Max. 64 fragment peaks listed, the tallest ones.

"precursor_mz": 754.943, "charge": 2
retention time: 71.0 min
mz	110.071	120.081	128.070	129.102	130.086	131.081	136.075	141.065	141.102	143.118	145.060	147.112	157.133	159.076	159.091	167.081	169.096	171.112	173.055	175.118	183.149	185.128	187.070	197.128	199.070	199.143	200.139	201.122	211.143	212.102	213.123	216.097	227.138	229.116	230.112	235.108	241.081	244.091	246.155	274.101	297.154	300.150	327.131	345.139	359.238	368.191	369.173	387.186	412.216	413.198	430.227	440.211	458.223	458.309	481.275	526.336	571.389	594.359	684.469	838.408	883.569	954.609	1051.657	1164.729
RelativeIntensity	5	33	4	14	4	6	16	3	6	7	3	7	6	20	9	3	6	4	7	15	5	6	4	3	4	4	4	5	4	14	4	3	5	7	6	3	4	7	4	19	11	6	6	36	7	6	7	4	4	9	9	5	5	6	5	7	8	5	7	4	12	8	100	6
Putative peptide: ASADLPAQALLVLAR [high, 99%]
PTMs: none
Chemical formula: C67H117N19O20
Share of listed intensity explained: 67%
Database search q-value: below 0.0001
Species: Phaeodactylum tricornutum
Residues the ladder does not order: A1-S2, Q8-A9
Fragment matches:
1051.66 → y10
345.14 → b4
159.08 → b2
274.10 → internal-SAD
175.12 → y1
212.10 → b3-H2O
883.57 → y8
297.15 → internal-PAQ
430.23 → a5
954.61 → y9
571.39 → y5
359.24 → y3
684.47 → y6
526.34 → y10^2
229.12 → internal-DL
458.31 → y4
368.19 → internal-PAQA
327.13 → b4-H2O
131.08 → a2
230.11 → b3
141.10 → internal-PA-CO
185.13 → internal-AL
169.10 → internal-PA
1164.73 → y11
157.13 → internal-AL-CO
594.36 → internal-PAQALL
201.12 → internal-DL-CO
458.22 → b5
183.15 → internal-LP-CO
440.21 → b5-H2O
481.28 → internal-PAQAL
211.14 → internal-LP
187.07 → internal-AD
387.19 → internal-SADL
246.16 → y2
141.07 → b2-H2O

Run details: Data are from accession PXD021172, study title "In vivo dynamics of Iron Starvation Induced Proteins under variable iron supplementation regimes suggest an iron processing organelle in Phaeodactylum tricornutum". Source species: Phaeodactylum tricornutum. Conditions of this sample: material: cells. Proteolysis was carried out with trypsin. Instrument used: Q Exactive Plus.